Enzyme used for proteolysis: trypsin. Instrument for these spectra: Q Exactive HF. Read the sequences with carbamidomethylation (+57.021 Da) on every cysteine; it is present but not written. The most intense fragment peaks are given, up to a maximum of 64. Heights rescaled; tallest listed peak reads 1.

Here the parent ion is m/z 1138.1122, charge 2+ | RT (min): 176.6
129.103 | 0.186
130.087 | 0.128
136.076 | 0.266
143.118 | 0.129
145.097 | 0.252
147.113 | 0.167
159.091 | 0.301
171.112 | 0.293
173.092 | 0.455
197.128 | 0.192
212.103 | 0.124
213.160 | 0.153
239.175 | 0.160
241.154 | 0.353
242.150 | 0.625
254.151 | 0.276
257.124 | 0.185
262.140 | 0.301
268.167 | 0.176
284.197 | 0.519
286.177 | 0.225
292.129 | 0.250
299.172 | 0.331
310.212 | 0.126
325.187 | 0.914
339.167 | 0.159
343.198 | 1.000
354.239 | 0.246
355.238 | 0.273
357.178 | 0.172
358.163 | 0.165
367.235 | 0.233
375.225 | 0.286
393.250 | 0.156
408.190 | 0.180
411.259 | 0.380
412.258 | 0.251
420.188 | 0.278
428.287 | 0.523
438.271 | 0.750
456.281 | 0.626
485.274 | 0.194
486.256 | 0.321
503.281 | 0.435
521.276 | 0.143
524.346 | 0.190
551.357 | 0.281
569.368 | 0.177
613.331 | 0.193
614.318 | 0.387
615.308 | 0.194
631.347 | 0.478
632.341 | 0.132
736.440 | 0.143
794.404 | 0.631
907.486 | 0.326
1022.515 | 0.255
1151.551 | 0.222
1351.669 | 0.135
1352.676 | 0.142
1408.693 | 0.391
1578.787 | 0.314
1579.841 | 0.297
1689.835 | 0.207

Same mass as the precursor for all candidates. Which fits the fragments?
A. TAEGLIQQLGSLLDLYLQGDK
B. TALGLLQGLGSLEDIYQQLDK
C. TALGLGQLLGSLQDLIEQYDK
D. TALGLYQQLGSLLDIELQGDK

Candidate B, TALGLLQGLGSLEDIYQQLDK. Series b and y, matched ions: 3 for A, 17 for B, 9 for C and 6 for D.

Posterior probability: 0.99
Peak assignments:
129.103,y1-H2O
130.087,y1-NH3
136.076,imm Y
143.118,internal-LG-CO
145.097,a2
147.113,y1
171.112,internal-LG
173.092,b2
242.150,internal-LQ
257.124,internal-QQ
262.140,y2
268.167,b3-H2O
284.197,internal-LGL
286.177,b3
292.129,internal-YQ
299.172,internal-LQG
325.187,b4-H2O
343.198,b4
357.178,internal-QLD
358.163,internal-LED
375.225,y3
412.258,internal-GLLQ
420.188,internal-YQQ
428.287,a5
438.271,b5-H2O
456.281,b5
485.274,y4-H2O
486.256,y4-NH3
503.281,y4
551.357,b6-H2O
569.368,b6
613.331,y5-H2O
614.318,y5-NH3
631.347,y5
736.440,b8-H2O
794.404,y6
907.486,y7
1022.515,y8
1151.551,y9
1351.669,y11
1352.676,y11 13C
1408.693,y12
1578.787,y14
1689.835,y15-NH3